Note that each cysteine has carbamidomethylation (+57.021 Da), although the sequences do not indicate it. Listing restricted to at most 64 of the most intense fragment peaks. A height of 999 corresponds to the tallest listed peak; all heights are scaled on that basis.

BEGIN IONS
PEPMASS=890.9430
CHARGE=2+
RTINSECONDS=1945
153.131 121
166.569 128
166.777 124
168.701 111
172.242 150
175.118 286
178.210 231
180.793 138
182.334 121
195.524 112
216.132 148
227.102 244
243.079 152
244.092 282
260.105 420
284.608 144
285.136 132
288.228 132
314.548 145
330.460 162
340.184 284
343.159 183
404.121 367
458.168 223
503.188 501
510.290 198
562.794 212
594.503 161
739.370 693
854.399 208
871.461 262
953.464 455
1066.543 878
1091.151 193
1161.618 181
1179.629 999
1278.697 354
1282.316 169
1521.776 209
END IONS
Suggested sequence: VCNEVIIVDSFSKDR - very high
Modifications: only the fixed ones
Elemental formula: C76H125N21O26S
Explained intensity: 60%
Protein match: Candidate beta-glycosyltransferase Glycosyltransferase family 2 (Fjoh_2521, A5FGW4)
Location: 26-40
Neutral mass: 1779.871 Da
Peak identities: {"y1": 175.118, "internal-SK": 216.132, "internal-NE": 244.092, "b2": 260.105, "internal-NEV": 343.159, "internal-CNE": 404.121, "b4": 503.188, "y6": 739.370, "y7": 854.399, "y8": 953.464, "y9": 1066.543, "y10-H2O": 1161.618, "y10": 1179.629, "y11": 1278.697, "y13": 1521.776}

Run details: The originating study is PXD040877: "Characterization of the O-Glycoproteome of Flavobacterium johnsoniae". The sample is from Flavobacterium johnsoniae UW101. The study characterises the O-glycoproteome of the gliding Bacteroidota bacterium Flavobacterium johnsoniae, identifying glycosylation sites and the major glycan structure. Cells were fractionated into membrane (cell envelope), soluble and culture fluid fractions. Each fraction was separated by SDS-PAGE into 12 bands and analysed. Recorded for this sample: strain: UW101; material: soluble fraction; extract: SDS-PAGE gel bands, trypsin digest. Protease for the digest: trypsin. Acquisition was done on Orbitrap Fusion Lumos.